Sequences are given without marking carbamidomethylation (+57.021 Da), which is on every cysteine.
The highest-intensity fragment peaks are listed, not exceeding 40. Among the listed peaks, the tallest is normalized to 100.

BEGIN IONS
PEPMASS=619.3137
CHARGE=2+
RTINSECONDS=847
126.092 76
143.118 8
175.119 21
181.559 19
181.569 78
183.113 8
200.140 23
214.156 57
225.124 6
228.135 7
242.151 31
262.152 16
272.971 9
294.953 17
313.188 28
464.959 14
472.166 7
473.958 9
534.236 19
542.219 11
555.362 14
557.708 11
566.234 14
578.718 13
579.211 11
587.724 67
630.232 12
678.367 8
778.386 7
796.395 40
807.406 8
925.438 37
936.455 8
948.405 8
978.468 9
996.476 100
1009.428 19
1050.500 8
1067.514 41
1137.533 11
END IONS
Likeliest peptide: K[Acetyl]AAESK[Acetyl]NYSR (90%)
Chemical formula: C52H84N16O19 | Monoisotopic mass: 1236.6099 Da | Mass error: +2.4 ppm | Explained intensity: 52% | Bonds covered: 6 of 9 | Source protein: Anaphase-promoting complex subunit 1 (APC1, P53886) | Position in protein: 1661-1670 | Organism: Saccharomyces cerevisiae | Observed mass: 1236.613 Da
Peaks accounted for:
- 126.09: immonium K(ac)-NH3
- 143.12: a1
- 175.12: y1
- 214.16: a2
- 225.12: b2-NH3
- 242.15: b2
- 262.15: y2
- 313.19: b3
- 778.39: y6-H2O
- 796.40: y6
- 925.44: y7
- 978.47: y8-H2O
- 996.48: y8
- 1067.51: y9

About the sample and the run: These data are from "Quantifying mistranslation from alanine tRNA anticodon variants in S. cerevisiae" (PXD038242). Sample origin: Saccharomyces cerevisiae. Conditions of this sample: material: cells; medium: medium lacking leucine and uracil. The peptides come from proteins digested with trypsin. The spectra come from Orbitrap Eclipse, and fragmentation was by HCD.